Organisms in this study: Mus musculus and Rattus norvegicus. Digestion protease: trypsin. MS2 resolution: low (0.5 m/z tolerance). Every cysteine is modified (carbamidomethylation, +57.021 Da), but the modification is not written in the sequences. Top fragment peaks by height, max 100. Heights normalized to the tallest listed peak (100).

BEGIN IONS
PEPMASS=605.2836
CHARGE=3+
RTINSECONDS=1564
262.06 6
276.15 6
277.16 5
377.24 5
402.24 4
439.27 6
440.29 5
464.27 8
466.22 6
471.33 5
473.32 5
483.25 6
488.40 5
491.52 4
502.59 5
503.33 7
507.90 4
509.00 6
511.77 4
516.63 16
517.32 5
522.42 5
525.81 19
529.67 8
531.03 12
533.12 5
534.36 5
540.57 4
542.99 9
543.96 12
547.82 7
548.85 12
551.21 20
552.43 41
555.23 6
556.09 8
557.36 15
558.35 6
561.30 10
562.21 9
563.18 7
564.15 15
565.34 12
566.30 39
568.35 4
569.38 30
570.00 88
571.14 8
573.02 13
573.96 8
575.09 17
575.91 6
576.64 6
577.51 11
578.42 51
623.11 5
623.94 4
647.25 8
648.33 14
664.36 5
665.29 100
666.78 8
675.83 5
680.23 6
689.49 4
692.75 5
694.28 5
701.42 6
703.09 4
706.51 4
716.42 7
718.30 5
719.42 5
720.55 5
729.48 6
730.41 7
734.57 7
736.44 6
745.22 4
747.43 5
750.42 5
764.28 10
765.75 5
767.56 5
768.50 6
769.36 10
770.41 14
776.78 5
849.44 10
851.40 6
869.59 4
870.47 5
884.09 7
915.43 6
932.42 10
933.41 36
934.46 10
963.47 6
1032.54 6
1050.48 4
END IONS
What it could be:
1. KSSVCSSLNSVNSSDSR [99%]
Modified residues: only the fixed ones | Intensity explained: 28% | Bond coverage: 10 of 16 | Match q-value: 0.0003
Fragment annotation: 262.06 (y2), 377.24 (y3), 402.24 (b4), 464.27 (y4), 525.81 (b10^2), 551.21 (y5), 566.30 (b11-H2O^2), 575.09 (b11^2 or y11-NH3^2), 647.25 (y6-H2O), 648.33 (y6-NH3), 665.29 (y6), 666.78 (b13-H2O^2), 736.44 (b7), 764.28 (y7), 849.44 (b8), 851.40 (y8), 963.47 (b9), 1050.48 (b10)